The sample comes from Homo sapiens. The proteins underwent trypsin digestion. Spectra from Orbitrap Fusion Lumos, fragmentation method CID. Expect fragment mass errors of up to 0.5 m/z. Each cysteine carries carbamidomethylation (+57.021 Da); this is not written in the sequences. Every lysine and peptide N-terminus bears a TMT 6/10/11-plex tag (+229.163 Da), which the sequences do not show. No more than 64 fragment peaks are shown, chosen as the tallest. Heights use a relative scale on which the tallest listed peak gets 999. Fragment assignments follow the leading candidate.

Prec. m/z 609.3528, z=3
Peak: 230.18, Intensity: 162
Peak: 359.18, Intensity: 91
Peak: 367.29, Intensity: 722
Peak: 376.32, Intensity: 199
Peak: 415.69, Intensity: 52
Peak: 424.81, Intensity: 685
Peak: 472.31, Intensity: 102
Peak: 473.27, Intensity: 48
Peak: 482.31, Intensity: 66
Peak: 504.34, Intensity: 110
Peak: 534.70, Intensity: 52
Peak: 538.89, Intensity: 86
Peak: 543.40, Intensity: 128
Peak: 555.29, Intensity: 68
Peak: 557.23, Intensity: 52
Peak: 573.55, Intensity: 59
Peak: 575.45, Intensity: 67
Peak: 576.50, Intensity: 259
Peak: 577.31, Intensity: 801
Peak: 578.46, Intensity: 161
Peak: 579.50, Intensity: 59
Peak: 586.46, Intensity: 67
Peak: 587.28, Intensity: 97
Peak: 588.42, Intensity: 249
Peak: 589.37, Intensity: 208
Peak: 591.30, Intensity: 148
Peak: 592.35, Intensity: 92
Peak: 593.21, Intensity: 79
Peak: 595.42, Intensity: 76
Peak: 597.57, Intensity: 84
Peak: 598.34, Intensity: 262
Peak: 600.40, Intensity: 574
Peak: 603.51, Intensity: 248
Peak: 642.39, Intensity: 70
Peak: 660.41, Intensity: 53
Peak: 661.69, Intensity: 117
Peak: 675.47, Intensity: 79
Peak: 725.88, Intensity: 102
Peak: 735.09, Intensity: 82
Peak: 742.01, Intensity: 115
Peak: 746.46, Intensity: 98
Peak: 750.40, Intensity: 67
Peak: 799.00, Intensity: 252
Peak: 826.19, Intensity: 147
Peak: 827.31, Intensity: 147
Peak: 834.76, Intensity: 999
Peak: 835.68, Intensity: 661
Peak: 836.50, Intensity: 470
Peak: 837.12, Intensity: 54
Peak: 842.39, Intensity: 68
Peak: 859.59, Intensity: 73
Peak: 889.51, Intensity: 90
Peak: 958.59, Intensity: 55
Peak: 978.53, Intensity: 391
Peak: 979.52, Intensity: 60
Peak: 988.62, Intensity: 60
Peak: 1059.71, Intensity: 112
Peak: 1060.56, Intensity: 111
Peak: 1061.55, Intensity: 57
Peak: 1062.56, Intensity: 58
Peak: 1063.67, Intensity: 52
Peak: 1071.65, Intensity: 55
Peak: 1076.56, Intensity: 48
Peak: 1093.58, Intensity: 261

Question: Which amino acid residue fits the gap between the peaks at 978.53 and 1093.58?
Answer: Gap 115.05: aspartate (D), residue mass 115.03.

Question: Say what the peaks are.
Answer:
424.81  y3++
978.53  b6+
1093.58  b7+
376.32  y1+
742.01  y8++
1059.71  y5-NH3+
504.34  b2+
725.88  b8++
538.89  y5++
750.40  b4+
575.45  a3+
482.31  y4++
979.52  b6+ isotope

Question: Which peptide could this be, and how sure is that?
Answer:
1. NCVFLDDKK | 0.99

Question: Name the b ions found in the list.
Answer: b2, b4, b6, b7 and b8.

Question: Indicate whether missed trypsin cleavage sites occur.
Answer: 1 found, after K8.

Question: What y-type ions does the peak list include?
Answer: y1, y3, y4, y5 and y8.

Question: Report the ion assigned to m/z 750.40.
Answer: m/z 750.40 corresponds to b4+, i.e. the first 4 residues (NCVF), charge 1+.